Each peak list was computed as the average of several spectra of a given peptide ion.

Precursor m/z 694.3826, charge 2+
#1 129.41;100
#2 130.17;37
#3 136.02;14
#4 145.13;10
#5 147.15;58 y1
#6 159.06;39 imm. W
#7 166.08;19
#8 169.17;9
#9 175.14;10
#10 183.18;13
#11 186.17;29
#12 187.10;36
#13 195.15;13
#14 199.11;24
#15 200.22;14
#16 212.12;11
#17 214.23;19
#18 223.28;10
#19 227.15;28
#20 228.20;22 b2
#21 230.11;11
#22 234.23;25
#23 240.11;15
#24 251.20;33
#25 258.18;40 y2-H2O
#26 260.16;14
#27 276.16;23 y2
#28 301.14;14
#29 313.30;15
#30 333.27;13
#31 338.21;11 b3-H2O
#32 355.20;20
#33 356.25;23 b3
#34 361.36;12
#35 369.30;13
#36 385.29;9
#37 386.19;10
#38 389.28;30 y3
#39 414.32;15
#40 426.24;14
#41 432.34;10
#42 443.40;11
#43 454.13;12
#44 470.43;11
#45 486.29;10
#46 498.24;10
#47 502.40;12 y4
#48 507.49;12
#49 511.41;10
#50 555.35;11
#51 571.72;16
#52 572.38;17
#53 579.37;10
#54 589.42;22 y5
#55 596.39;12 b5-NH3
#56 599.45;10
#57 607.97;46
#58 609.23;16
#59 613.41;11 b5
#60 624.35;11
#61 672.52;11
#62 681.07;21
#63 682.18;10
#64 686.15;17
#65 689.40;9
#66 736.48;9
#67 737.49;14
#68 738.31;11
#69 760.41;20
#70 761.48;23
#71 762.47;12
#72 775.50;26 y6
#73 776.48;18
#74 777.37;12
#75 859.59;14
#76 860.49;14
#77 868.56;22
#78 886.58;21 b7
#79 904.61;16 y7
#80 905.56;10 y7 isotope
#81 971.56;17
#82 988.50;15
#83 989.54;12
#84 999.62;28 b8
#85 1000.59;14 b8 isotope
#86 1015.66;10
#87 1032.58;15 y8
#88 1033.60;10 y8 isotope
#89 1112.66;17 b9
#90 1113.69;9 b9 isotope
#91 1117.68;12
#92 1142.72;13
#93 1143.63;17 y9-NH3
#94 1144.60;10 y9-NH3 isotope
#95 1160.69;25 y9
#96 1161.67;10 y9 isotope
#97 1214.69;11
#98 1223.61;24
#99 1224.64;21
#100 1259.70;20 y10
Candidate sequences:
- KVQQEWSILEK: almost certain
Molecular formula: C63H102N16O19; Intensity explained: 31%

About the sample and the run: The sample material stems from Zea mays. For these spectra the fragmentation method was HCD. Fragments were measured at unit resolution, so match them within 0.5 m/z.